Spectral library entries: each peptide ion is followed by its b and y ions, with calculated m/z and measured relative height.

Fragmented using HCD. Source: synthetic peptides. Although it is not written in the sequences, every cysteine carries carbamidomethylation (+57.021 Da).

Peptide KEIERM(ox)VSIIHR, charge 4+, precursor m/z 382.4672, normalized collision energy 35
156.593 ... 120 [y2^2+]
175.119 ... 589 [y1]
213.135 ... 60 [y3^2+]
258.145 ... 20 [b2]
269.677 ... 10 [y4^2+]
312.178 ... 999 [y2]
328.690 ... 40 [b5^2+]
371.229 ... 10 [b3]
402.208 ... 50 [b6^2+]
425.262 ... 719 [y3]
436.245 ... 10 [y7^2+]
451.742 ... 50 [b7^2+]
495.258 ... 70 [b8^2+]
514.295 ... 20 [y8^2+]
538.346 ... 170 [y4]
578.816 ... 50 [y9^2+]
608.342 ... 40 [b10^2+]
625.378 ... 170 [y5]
635.358 ... 20 [y10^2+]
656.373 ... 40 [b5]
724.446 ... 10 [y6]
989.508 ... 10 [b8]

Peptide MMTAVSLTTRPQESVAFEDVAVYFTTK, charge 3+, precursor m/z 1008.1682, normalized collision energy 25
263.088 ... 222 [b2]
349.208 ... 111 [y3]
364.136 ... 222 [b3]
435.173 ... 222 [b4]
496.277 ... 222 [y4]
534.241 ... 333 [b5]
659.340 ... 333 [y5]
660.330 ... 111 [y11^2+]
758.408 ... 444 [y6]
767.374 ... 222 [b14^2+]
829.445 ... 444 [y7]
852.426 ... 222 [b16^2+]
853.420 ... 111 [y15^2+]
928.514 ... 222 [y8]
965.975 ... 222 [y17^2+]
990.482 ... 333 [b18^2+]
1043.541 ... 333 [y9]
1044.026 ... 222 [y18^2+]
1092.554 ... 444 [b10]
1094.550 ... 222 [y19^2+]
1145.073 ... 444 [y20^2+]
1172.583 ... 333 [y10]
1201.616 ... 222 [y21^2+]
1245.132 ... 999 [y22^2+]
1294.666 ... 333 [y23^2+]
1319.652 ... 333 [y11]
1330.184 ... 222 [y24^2+]
1380.708 ... 333 [y25^2+]
1390.689 ... 444 [y12]
1446.708 ... 111 [b13]

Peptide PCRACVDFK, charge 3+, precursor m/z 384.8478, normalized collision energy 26
147.113 ... 210 [y1]
207.600 ... 20 [b3^2+]
243.118 ... 10 [b4^2+]
258.091 ... 20 [b2]
294.181 ... 589 [y2]
323.133 ... 210 [b5^2+]
372.668 ... 70 [b6^2+]
409.208 ... 30 [y3]
414.192 ... 20 [b3]
430.181 ... 999 [b7^2+]
448.226 ... 40 [y7^2+]
485.229 ... 30 [b4]
503.715 ... 10 [b8^2+]
508.277 ... 20 [y4]
528.242 ... 410 [y8^2+]
645.260 ... 100 [b5]
744.328 ... 30 [b6]
859.355 ... 140 [b7]

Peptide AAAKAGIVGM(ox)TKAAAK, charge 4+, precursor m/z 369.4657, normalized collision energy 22
143.081 ... 150 [b2]
147.113 ... 50 [y1]
218.150 ... 20 [y2]
289.187 ... 10 [y3]
298.169 ... 50 [y9^3+]
342.214 ... 40 [b4]
360.224 ... 30 [y4]
368.705 ... 30 [y7^2+]
397.215 ... 340 [y8^2+]
421.248 ... 170 [y13^3+]
444.927 ... 819 [y14^3+]
446.750 ... 380 [y9^2+]
468.606 ... 999 [y15^3+]
470.272 ... 90 [b6]
488.319 ... 20 [y5]
503.292 ... 30 [y10^2+]
531.802 ... 160 [y11^2+]
558.316 ... 20 [b12^2+]
567.321 ... 430 [y12^2+]
583.356 ... 100 [b7]
589.367 ... 40 [y6]
593.834 ... 20 [b13^2+]
629.353 ... 20 [b14^2+]
631.368 ... 50 [y13^2+]
736.402 ... 10 [y7]
793.424 ... 50 [y8]
892.492 ... 20 [y9]

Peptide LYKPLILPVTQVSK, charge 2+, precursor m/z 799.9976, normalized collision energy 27
234.145 ... 40 [y2]
277.155 ... 80 [b2]
405.250 ... 70 [b3]
502.302 ... 20 [b4]
562.320 ... 20 [y5]
597.876 ... 60 [y11^2+]
615.386 ... 40 [b5]
661.924 ... 380 [y12^2+]
728.471 ... 80 [b6]
743.456 ... 20 [y13^2+]
758.441 ... 230 [y7]
841.555 ... 70 [b7]
871.525 ... 170 [y8]
984.609 ... 80 [y9]
1097.693 ... 40 [y10]
1194.746 ... 999 [y11]
1322.841 ... 20 [y12]

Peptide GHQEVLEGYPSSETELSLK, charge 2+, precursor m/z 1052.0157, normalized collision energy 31
147.113 ... 120 [y1]
195.088 ... 779 [b2]
260.197 ... 110 [y2]
323.146 ... 500 [b3]
347.229 ... 190 [y3]
452.189 ... 849 [b4]
460.313 ... 170 [y4]
551.257 ... 719 [b5]
589.356 ... 110 [y5]
664.341 ... 420 [b6]
690.403 ... 200 [y6]
793.384 ... 310 [b7]
850.405 ... 220 [b8]
993.510 ... 50 [y9]
1013.469 ... 440 [b9]
1090.563 ... 999 [y10]
1110.521 ... 40 [b10]
1253.626 ... 180 [y11]
1310.647 ... 460 [y12]
1439.690 ... 310 [y13]
1552.774 ... 360 [y14]
1651.843 ... 110 [y15]
1780.885 ... 120 [y16]

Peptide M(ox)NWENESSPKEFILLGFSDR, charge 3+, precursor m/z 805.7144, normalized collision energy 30
175.119 ... 242 [y1]
262.086 ... 424 [b2]
377.178 ... 182 [y3]
448.165 ... 272 [b3]
524.246 ... 182 [y4]
577.208 ... 61 [b4]
581.268 ... 999 [y5]
694.352 ... 636 [y6]
711.393 ... 242 [y12^2+]
754.909 ... 91 [y13^2+]
798.425 ... 91 [y14^2+]
807.436 ... 636 [y7]
862.946 ... 121 [y15^2+]
919.968 ... 333 [y16^2+]
946.448 ... 61 [b16^2+]
984.489 ... 515 [y17^2+]
1063.499 ... 61 [b18^2+]
1067.588 ... 182 [y9]
1077.529 ... 515 [y18^2+]
1134.550 ... 151 [y19^2+]
1196.631 ... 182 [y10]
1421.779 ... 121 [y12]

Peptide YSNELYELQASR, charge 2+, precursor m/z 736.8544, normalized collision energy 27
175.119 ... 40 [y1]
251.103 ... 100 [b2]
262.151 ... 90 [y2]
333.188 ... 170 [y3]
365.146 ... 80 [b3]
461.247 ... 220 [y4]
494.188 ... 240 [b4]
574.331 ... 290 [y5]
607.272 ... 120 [b5]
611.807 ... 20 [y10^2+]
703.373 ... 470 [y6]
770.336 ... 30 [b6]
866.437 ... 999 [y7]
899.378 ... 20 [b7]
979.521 ... 420 [y8]
1012.462 ... 10 [b8]
1108.563 ... 130 [y9]
1222.606 ... 100 [y10]
1309.638 ... 70 [y11]

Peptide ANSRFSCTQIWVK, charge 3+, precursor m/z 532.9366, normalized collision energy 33
147.113 ... 999 [y1]
186.087 ... 296 [b2]
246.181 ... 555 [y2]
332.164 ... 111 [b6^2+]
429.220 ... 148 [b4]
432.261 ... 740 [y3]
545.345 ... 629 [y4]
576.289 ... 111 [b5]
584.795 ... 37 [y9^2+]
662.845 ... 111 [y10^2+]
663.321 ... 370 [b6]
673.403 ... 333 [y5]
706.361 ... 814 [y11^2+]
763.383 ... 592 [y12^2+]
774.451 ... 407 [y6]
924.399 ... 111 [b8]
934.482 ... 111 [y7]
1052.458 ... 111 [b9]
1165.542 ... 74 [b10]

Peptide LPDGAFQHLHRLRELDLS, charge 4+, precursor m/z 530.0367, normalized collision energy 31
106.050 ... 250 [y1]
110.071 ... 60 [imm H]
211.144 ... 70 [b2]
219.134 ... 90 [y2]
326.171 ... 10 [b3]
433.711 ... 10 [b8^2+]
454.230 ... 20 [b5]
463.597 ... 50 [y11^3+]
501.291 ... 30 [y8^2+]
506.283 ... 20 [y12^3+]
555.306 ... 40 [y13^3+]
557.634 ... 20 [b14^3+]
569.820 ... 120 [y9^2+]
578.985 ... 20 [y14^3+]
597.992 ... 230 [y15^3+]
626.362 ... 140 [y10^2+]
633.671 ... 240 [b16^3+]
636.334 ... 430 [y16^3+]
668.685 ... 999 [y17^3+]
671.366 ... 20 [b17^3+]
694.891 ... 180 [y11^2+]
758.921 ... 80 [y12^2+]
832.455 ... 130 [y13^2+]
867.974 ... 30 [y14^2+]
896.484 ... 220 [y15^2+]
950.003 ... 20 [b16^2+]
953.998 ... 240 [y16^2+]

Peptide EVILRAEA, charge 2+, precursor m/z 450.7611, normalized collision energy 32
229.118 ... 120 [b2]
336.706 ... 30 [y6^2+]
446.236 ... 370 [y4]
559.320 ... 889 [y5]
672.404 ... 999 [y6]
771.472 ... 30 [y7]